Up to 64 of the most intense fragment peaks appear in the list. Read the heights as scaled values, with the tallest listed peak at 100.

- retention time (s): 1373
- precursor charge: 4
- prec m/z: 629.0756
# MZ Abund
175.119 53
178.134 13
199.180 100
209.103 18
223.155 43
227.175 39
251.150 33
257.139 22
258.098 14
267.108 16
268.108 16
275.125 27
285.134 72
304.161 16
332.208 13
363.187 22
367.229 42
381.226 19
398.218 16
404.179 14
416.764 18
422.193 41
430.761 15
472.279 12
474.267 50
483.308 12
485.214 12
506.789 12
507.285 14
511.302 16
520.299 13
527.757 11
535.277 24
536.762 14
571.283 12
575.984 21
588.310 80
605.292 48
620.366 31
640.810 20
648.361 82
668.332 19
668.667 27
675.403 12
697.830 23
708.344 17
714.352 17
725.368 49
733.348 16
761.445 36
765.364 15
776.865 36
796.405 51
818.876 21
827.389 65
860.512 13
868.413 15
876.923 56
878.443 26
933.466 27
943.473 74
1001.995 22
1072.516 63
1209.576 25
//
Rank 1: LLFHHIVTSANAHEFAHNGIER, 99%
Elemental formula: C113H169N35O31
Theoretical neutral mass: 2512.2724 Da
Precursor error: +0.4 ppm
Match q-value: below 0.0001
Fragment assignments:
175.12  y(1)
199.18  a(2)
209.10  internal-AH
223.16  internal-HI-28
227.18  b(2)
251.15  internal-HI
257.14  internal-FH-28
267.11  internal-HE
275.13  internal-HH
285.13  internal-FH
304.16  y(2)
363.19  y(6)^2+
381.23  b(6)^2+
398.22  internal-LFH
422.19  internal-FHH
430.76  b(7)^2+
472.28  b(8)-18^2+
474.27  y(4)
483.31  a(4)
485.21  internal-AHEF
511.30  b(4)
527.76  y(9)-18^2+
535.28  internal-LFHH
536.76  y(9)^2+
571.28  y(5)-17
588.31  y(5)
605.29  y(10)^2+
620.37  a(5)
640.81  y(11)^2+
648.36  b(5)
668.33  y(18)^3+
668.67  y(18)^3+ 13C
697.83  y(12)^2+
708.34  y(6)-17
725.37  y(6)
733.35  y(13)^2+
761.45  b(6)
776.87  y(14)^2+
796.41  y(7)
818.88  y(15)-17^2+
827.39  y(15)^2+
860.51  b(7)
868.41  y(16)-17^2+
876.92  y(16)^2+
933.47  y(17)^2+
943.47  y(8)
1002.00  y(18)^2+
1072.52  y(9)
1209.58  y(10)

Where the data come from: The sample is from Aliivibrio salmonicida LFI1238. The sample: strain: LFI1238; medium: minimal medium with 1% beta-chitin as sole carbon source; time: mid-exponential phase. Protease used: trypsin. Instrument used: Q Exactive. Fragmentation used: HCD.